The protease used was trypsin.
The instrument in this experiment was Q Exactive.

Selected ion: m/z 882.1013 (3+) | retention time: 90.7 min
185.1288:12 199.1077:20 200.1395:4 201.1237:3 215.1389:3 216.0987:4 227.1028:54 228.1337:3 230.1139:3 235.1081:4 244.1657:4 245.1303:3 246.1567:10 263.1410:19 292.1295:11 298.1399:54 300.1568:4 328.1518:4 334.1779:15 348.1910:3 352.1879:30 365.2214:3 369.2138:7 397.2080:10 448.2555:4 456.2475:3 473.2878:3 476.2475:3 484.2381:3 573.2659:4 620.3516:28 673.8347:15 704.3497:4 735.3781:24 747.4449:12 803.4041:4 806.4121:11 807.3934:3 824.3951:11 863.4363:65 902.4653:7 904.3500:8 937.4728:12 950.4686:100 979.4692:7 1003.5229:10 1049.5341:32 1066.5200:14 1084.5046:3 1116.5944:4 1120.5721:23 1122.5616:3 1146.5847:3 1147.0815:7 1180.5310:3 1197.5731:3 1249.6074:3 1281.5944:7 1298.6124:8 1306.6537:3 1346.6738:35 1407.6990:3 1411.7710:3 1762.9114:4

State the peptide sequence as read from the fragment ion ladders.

The precursor sits at m/z 882.1013 with charge 3+, so the neutral mass is 2643.282 Da.

Series: y; read from: C-terminus; start: water plus a proton (19.018):
y2 246.1567: +227.1389 = a gap that could be A + R, or L/I + N, or Q + V
y4 473.2878: +227.1311 = a gap that could be A + R, or L/I + N, or Q + V
y5 620.3516: +147.0638 = F
y6 735.3781: +115.0265 = D
y7 806.4121: +71.0340 = A
y8 863.4363: +57.0242 = G
y9 950.4686: +87.0323 = S
y10 1049.5341: +99.0655 = V
y11 1120.5721: +71.0380 = A
y12 1249.6074: +129.0353 = E
y13 1346.6738: +97.0664 = P
Remaining mass between the last y ion and MH+: 1297.62 = an unresolved gap

b series, N-terminal residue first, counted from a proton (1.007):
b2 185.1288: +184.1215 = a gap that could be A + L/I
b3 348.1910: +163.0622 = Y
b4 476.2475: +128.0565 = Q
b 824.3951: +348.1476 = an unresolved gap
b 937.4728: +113.0777 = L/I
b 1066.5200: +129.0472 = E
b 1197.5731: +131.0531 = M
b 1298.6124: +101.0393 = T

Together the steps give <184.1215>YQ<348.1476>LEMTPEAVSGADF<227.1311><227.1389>, with each open stretch written as its mass. Each L may be isoleucine.

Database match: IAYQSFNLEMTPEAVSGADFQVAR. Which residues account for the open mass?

Gap 184.1215 -> IA (184.121)
Gap 348.1476 -> SFN (348.143)
Gap 227.1311 -> QV (227.127)
Gap 227.1389 -> AR (227.138)
Whole peptide: calculated 2643.264 Da, measured 2643.282.

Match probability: 90%
Annotation: b(2) at 185.1288 | internal-TP at 199.1077 | internal-NL-CO at 200.1395 | internal-QS at 216.0987 | internal-PE at 227.1028 | internal-NL at 228.1337 | internal-AY at 235.1081 | y(2) at 246.1567 | internal-YQ at 292.1295 | internal-PEA at 298.1399 | internal-EAV at 300.1568 | internal-TPE at 328.1518 | b(3) at 348.1910 | internal-PEAV at 397.2080 | a(4) at 448.2555 | y(4)-NH3 at 456.2475 | y(4) at 473.2878 | b(4) at 476.2475 | internal-PEAVS at 484.2381 | y(5) at 620.3516 | y(13)++ at 673.8347 | y(6) at 735.3781 | y(7) at 806.4121 | b(7) at 824.3951 | y(8) at 863.4363 | b(8) at 937.4728 | y(9) at 950.4686 | y(10) at 1049.5341 | b(9) at 1066.5200 | y(11) at 1120.5721 | b(10)-NH3 at 1180.5310 | b(10) at 1197.5731 | y(12) at 1249.6074 | b(11)-NH3 at 1281.5944 | b(11) at 1298.6124 | y(13) at 1346.6738